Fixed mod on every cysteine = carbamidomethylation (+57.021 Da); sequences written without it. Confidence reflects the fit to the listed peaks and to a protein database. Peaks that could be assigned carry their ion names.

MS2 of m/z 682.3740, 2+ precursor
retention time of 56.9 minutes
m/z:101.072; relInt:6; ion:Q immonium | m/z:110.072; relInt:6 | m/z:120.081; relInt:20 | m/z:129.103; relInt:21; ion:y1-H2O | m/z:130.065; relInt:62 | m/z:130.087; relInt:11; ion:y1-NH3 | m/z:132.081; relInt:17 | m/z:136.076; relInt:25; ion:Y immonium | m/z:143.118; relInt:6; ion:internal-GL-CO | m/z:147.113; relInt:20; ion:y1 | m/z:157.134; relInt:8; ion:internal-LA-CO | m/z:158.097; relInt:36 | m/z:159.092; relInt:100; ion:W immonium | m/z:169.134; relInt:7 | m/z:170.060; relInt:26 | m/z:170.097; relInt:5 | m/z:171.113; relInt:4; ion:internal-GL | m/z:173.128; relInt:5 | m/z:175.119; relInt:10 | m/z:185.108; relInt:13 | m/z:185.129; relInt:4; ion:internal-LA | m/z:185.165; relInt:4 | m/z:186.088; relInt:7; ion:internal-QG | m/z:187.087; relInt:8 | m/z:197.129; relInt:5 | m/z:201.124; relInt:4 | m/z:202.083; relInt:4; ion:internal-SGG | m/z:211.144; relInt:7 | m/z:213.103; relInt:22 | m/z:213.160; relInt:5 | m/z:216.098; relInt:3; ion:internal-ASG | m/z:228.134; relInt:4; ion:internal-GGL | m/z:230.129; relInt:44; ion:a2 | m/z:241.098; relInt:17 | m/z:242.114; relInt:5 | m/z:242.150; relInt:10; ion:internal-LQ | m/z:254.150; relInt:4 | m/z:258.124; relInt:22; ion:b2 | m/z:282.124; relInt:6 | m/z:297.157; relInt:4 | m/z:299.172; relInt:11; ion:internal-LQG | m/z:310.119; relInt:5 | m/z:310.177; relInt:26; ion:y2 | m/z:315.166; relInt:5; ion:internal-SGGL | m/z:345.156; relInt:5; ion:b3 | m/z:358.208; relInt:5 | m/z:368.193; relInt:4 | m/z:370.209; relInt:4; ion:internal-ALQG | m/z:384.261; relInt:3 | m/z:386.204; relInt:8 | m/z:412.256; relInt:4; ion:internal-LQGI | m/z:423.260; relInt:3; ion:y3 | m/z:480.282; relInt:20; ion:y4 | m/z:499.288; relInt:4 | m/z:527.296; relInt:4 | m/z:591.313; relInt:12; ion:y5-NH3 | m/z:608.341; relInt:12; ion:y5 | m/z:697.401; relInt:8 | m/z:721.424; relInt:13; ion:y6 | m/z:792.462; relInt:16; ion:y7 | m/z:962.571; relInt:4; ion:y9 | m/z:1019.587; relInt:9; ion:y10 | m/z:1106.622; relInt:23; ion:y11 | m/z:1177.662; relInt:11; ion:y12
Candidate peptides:
  WASGGLALQGIYK (firm, 99%)
Elemental formula: C64H98N16O17; Mass error: +2.8 ppm; Share of listed intensity explained: 59%; Cleavages seen: 11 of 12; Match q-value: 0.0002; Species: Equus caballus; Order taken from the database: G5-L6

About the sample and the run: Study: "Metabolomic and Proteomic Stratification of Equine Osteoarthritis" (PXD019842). The sample under study is from Equus caballus. Conditions of this sample: material: synovial fluid; extract: ProteoMiner depleted. Peptides were produced with trypsin as the protease. Note that the instrument was Q Exactive.